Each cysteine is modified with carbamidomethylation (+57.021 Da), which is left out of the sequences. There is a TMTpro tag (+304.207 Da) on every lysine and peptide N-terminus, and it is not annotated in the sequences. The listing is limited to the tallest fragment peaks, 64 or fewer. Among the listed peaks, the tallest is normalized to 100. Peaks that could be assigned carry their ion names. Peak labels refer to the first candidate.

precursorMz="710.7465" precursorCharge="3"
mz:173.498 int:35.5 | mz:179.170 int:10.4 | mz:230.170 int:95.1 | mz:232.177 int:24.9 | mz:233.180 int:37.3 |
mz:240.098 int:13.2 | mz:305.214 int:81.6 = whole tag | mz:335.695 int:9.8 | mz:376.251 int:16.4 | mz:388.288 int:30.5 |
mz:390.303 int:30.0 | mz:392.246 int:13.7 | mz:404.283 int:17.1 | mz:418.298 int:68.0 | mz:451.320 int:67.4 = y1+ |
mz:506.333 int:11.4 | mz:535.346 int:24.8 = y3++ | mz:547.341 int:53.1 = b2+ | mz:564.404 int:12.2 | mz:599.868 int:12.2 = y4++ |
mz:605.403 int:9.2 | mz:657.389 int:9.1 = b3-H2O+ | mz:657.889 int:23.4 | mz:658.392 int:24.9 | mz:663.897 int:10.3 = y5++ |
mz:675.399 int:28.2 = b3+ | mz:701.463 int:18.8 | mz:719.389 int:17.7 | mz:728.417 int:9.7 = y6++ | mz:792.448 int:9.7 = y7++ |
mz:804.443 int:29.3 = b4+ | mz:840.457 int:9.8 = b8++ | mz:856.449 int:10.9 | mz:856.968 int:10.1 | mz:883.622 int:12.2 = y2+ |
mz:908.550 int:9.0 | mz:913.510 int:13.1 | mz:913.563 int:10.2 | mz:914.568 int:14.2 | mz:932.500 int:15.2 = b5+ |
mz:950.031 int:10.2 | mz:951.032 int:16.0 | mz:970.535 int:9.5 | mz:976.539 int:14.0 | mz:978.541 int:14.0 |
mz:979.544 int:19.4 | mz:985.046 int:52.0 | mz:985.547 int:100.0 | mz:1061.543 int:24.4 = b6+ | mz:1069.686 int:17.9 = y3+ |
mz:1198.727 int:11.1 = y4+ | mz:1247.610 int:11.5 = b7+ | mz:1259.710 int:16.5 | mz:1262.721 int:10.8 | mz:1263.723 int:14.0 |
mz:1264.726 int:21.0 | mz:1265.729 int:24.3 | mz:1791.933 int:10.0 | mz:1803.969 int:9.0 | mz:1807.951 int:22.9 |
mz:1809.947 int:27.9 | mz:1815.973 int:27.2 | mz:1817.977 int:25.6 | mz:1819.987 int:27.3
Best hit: ELQEQEWKK (70%); else LEQEQEWKK (20%)
These differ by one swap of neighbours.
Observed mass: 2129.218 Da

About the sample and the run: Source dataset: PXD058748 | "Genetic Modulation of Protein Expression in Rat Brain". Sample species: Rattus norvegicus. The sample: material: whole brain. The proteins underwent trypsin digestion. Spectra were recorded on Orbitrap Fusion using HCD fragmentation.